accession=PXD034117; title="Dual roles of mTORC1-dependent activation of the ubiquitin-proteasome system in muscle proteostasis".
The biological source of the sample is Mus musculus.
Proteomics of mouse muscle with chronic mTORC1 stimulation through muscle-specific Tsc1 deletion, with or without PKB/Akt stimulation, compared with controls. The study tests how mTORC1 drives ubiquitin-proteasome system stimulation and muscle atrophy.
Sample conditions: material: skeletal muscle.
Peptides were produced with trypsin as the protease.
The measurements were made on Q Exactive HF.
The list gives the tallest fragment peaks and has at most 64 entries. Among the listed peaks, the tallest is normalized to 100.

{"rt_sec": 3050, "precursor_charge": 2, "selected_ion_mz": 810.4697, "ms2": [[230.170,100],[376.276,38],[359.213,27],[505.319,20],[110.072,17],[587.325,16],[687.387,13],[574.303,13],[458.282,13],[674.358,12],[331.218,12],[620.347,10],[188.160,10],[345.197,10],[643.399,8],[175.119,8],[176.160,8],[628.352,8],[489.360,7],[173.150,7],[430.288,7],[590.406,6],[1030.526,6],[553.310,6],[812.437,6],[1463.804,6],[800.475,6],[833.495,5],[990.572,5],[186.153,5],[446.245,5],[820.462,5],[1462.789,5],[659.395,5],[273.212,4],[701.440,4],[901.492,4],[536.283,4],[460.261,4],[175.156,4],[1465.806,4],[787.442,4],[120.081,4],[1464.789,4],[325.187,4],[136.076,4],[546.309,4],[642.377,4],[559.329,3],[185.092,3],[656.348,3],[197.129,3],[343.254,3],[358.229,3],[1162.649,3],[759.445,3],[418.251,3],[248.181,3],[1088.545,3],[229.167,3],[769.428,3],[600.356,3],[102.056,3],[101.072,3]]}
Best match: (+229.16)-EVESLNETLK(+229.16)
How sure: very high, 99%
Runners-up: none in contention
Chemical formula: C65[13C]8H124N14[15N]2O24
Theoretical neutral mass: 1618.9183 Da
Precursor error: +4.0 ppm
Protein match: Golgin subfamily A member 4 (Golga4, Q91VW5)
Location: 1555-1564
Species: Mus musculus
Peak identities: 376.28 (y1); 489.36 (y2); 590.41 (y3); 833.50 (y5); 1162.65 (y8); 359.21 (b1); 458.28 (b2); 587.33 (b3); 674.36 (b4); 787.44 (b5); 1030.53 (b7); 701.44 (y4-H2O); 656.35 (b4-H2O); 769.43 (b5-H2O); 331.22 (a1); 430.29 (a2); 559.33 (a3); 759.45 (a5); 102.06 (imm. E); 230.17 (intact tag)
Probably mixed in: (+229.16)-DTQLITVDEK(+229.16), 2+, precursor 810.47. Ions: 446.25 (b2); 505.32 (y2); 574.30 (b3); 620.35 (y3); 687.39 (b4); 800.48 (b5); 820.46 (y5)